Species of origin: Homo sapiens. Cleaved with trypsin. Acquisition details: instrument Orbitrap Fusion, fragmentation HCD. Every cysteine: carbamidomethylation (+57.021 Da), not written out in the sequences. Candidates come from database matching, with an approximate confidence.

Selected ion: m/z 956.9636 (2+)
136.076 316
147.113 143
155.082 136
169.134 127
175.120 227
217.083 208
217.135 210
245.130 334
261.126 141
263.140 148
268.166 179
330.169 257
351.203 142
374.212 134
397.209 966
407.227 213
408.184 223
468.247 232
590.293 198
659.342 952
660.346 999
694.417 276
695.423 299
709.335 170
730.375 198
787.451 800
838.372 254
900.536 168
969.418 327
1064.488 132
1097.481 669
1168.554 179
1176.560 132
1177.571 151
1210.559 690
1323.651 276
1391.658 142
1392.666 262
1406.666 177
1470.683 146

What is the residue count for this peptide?
Residues: 16.

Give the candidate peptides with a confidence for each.
SELLM[Oxidation]IIQMETQSSMR - firm

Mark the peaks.
175.120 = y_1, 709.335 = y_6, 838.372 = y_7, 969.418 = y_8, 1097.481 = y_9, 1210.559 = y_10, 1323.651 = y_11, 1470.683 = y_12, 217.083 = b_2, 330.169 = b_3, 590.293 = b_5, 374.212 = int(LLM[Oxidation])

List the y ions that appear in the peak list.
y1, y6, y7, y8, y9, y10, y11 and y12.

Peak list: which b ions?
b2, b3 and b5.